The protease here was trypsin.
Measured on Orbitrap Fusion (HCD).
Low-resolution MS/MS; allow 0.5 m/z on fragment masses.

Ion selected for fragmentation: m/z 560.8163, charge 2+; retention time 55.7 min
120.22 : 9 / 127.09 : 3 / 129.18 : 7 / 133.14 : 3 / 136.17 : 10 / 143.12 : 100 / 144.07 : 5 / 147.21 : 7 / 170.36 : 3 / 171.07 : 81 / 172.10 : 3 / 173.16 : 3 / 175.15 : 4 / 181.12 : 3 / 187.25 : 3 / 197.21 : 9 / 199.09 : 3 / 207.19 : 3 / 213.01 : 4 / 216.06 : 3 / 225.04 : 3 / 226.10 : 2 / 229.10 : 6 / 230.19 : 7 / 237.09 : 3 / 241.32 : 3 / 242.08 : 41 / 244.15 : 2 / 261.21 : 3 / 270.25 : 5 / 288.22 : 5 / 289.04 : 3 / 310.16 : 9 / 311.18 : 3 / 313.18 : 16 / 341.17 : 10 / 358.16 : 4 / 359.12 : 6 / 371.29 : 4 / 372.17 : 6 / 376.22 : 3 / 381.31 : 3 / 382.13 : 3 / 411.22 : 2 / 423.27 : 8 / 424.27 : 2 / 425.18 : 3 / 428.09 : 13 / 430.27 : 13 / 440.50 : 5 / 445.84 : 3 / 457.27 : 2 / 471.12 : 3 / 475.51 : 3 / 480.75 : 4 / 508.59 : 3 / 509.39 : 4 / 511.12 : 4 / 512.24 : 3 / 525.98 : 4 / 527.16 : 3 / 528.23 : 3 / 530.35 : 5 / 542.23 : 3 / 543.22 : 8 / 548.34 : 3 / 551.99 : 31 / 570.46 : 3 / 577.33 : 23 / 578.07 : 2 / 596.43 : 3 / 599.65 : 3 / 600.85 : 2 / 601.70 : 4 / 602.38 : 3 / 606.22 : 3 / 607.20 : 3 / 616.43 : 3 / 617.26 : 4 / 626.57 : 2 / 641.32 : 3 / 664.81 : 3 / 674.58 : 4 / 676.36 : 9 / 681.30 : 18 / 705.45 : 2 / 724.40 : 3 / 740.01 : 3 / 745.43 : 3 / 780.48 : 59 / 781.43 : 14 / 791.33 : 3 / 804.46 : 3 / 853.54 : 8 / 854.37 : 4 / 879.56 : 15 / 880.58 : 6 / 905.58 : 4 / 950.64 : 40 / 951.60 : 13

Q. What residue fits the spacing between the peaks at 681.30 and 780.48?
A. Subtraction gives 99.18, which matches the residue mass of valine (V) (99.07).

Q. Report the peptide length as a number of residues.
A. 10 residues long.

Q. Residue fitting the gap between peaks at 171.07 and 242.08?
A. Gap: 71.01 | Match: alanine (A) | Residue mass: 71.04

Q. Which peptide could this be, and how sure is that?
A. AVAVVEELYK
ID confidence: almost certain

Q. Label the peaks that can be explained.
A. y1 = 147.21 | y2 = 310.16 | y3 = 423.27 | y5 = 681.30 | y6 = 780.48 | y7 = 879.56 | y8 = 950.64 | b2 = 171.07 | b3 = 242.08 | b4 = 341.17 | a2 = 143.12 | a4 = 313.18 | prec-H2O++ = 551.99 | immonium Y = 136.17 | y3 13C = 424.27 | y6 13C = 781.43 | y7 13C = 880.58 | y8 13C = 951.60

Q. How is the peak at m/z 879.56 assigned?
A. The ion observed at m/z 879.56 is y7. It represents the last 7 residues (VVEELYK), charge 1+.

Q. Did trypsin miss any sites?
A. No.